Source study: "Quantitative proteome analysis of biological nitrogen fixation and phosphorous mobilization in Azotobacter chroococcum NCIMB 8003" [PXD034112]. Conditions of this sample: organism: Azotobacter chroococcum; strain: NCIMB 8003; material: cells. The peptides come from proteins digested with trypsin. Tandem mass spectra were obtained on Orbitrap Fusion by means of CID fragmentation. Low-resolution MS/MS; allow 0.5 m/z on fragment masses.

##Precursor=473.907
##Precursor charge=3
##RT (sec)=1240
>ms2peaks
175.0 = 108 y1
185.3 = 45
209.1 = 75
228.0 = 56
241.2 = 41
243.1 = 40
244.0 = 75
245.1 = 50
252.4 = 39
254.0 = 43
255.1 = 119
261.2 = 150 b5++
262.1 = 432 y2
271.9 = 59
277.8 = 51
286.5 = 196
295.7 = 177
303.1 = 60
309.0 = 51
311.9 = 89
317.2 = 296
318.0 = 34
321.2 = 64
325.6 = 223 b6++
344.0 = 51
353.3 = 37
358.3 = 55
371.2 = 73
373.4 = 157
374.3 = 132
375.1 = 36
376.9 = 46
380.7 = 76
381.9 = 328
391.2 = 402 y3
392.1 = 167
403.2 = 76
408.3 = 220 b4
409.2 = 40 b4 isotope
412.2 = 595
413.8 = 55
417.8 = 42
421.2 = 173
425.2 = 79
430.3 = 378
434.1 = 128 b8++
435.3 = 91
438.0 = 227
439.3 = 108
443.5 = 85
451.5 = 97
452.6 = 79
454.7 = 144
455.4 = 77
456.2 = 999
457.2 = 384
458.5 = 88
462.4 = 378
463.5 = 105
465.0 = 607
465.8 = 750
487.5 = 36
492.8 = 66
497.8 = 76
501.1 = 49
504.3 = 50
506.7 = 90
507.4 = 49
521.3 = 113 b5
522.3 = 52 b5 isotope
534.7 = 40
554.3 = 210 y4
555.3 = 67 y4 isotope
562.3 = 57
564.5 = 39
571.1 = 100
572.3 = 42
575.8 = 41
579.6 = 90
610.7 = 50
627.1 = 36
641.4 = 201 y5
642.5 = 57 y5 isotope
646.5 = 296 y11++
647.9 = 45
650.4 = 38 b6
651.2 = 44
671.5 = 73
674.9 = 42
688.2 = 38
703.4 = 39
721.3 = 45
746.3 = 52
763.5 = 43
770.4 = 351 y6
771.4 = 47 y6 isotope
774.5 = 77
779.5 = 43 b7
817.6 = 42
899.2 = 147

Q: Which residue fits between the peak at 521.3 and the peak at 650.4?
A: The observed gap, 129.1, agrees with the residue mass of glutamate (E), 129.0.

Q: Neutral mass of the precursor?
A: Neutral mass = 3 × (m/z − 1.00728) = 1418.699 Da.

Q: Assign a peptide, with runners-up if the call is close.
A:
1. KAAHIEESYESR	very high

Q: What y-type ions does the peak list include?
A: y1, y2, y3, y4, y5, y6 and y11.

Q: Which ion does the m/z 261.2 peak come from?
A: m/z 261.2, ion b5++, the first 5 residues (KAAHI), charge 2+.

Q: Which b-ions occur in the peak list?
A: b4, b5, b6, b7 and b8.